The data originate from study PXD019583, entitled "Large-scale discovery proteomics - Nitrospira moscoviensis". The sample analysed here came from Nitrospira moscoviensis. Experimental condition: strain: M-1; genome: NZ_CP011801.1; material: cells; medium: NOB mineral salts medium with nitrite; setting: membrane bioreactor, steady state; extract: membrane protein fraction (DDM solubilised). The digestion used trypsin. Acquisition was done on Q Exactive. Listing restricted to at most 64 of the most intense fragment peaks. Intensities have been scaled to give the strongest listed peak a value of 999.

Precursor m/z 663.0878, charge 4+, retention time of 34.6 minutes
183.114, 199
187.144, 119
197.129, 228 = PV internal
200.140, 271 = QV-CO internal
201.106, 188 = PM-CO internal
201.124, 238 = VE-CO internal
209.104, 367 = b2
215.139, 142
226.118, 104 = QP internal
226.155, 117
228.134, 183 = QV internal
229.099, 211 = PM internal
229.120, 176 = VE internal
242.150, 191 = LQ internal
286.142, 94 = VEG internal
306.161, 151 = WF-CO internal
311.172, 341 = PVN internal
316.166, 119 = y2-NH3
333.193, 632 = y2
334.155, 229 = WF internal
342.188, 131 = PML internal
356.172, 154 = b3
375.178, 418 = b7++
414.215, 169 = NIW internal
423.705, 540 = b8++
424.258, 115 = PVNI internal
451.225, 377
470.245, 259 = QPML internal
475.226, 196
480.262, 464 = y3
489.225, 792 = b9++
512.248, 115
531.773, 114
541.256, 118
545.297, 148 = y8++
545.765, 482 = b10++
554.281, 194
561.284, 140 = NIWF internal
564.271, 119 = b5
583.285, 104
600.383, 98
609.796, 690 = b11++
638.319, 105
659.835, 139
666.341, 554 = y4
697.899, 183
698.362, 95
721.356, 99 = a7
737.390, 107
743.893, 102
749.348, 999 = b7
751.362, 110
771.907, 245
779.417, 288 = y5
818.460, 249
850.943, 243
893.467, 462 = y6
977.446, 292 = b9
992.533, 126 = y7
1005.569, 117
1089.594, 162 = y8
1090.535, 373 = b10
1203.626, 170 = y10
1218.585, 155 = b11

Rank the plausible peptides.
AHFAHGQPMLQVEGGPVNIWFWK
Chance of being right: 99%
Lower-ranked matches: none